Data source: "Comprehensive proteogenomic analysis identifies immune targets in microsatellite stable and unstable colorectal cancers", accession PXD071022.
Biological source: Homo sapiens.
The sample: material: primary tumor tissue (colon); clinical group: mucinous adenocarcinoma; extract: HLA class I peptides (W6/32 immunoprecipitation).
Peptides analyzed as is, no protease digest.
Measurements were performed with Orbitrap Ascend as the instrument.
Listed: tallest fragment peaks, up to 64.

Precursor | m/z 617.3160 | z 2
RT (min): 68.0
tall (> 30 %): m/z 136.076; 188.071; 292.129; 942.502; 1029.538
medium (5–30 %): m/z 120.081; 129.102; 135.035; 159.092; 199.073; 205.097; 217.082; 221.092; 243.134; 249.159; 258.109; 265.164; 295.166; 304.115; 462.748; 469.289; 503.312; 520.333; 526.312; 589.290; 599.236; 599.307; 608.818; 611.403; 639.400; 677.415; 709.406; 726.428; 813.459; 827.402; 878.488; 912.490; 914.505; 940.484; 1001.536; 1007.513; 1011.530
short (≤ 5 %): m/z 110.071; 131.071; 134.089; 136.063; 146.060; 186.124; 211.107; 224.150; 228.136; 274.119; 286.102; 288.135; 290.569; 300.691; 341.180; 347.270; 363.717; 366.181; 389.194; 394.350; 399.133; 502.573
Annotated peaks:
205.10 y1
292.13 y2
469.29 b4
526.31 b5
639.40 b6
726.43 b7
363.72 b7++
813.46 b8
942.50 b9
1029.54 b10
274.12 y2-H2O
709.41 b7-NH3
462.75 b9-H2O++
1011.53 b10-H2O
611.40 a6
914.51 a9
1001.54 a10
199.07 SE-H2O internal
217.08 SE internal
286.10 SSE-H2O internal
304.12 SSE internal
159.09 Imm-W
Putative IDs:
#1 RIAQGLSSESW (99%)
Modified residues: none; Chemical formula: C53H84N16O18; Monoisotopic mass: 1232.6149 Da; Explained intensity: 56%; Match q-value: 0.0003; From protein: Sterol regulatory element-binding protein cleavage-activating protein (SCAP, Q12770); Residues: 380-390; Order taken from the database: R1-Q4